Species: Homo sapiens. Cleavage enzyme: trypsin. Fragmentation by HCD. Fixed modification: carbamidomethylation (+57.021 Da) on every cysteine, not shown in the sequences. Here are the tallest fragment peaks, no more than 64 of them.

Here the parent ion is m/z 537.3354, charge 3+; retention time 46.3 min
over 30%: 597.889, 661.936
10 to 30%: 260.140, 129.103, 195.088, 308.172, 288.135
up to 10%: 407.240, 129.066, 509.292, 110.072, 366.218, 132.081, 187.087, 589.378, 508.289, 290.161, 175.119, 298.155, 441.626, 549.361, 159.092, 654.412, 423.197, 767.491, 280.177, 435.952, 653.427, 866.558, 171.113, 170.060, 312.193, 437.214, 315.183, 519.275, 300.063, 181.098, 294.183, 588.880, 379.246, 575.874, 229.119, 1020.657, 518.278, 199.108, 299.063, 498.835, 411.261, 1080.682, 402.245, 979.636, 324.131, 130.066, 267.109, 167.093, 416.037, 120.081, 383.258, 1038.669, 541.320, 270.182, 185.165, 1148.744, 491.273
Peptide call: TWKPTLVILRINR, very high
Precursor mass error: +1.0 ppm; Share of listed intensity explained: 59%; Bonds covered: 6 of 12; Precursor neutral mass: 1608.984 Da
Identified fragments:
y10^2+: 597.889
y11^2+: 661.936
a2: 260.140
b2: 288.135
y10-NH3^2+: 589.378
y1: 175.119
y11^3+: 441.626
y9^2+: 549.361
immonium W: 159.092
y5-NH3: 654.412
y6-NH3: 767.491
y11-NH3^2+: 653.427
y7-NH3: 866.558
int. PT-CO: 171.113
int. PTL: 312.193
int. WK: 315.183
int. PT-H2O: 181.098
int. PTL-H2O: 294.183
y10-H2O^2+: 588.880
int. PT: 199.108
y8^2+: 498.835
int. PTLV: 411.261
y9-NH3: 1080.682
y3: 402.245
y8-NH3: 979.636
y4-NH3: 541.320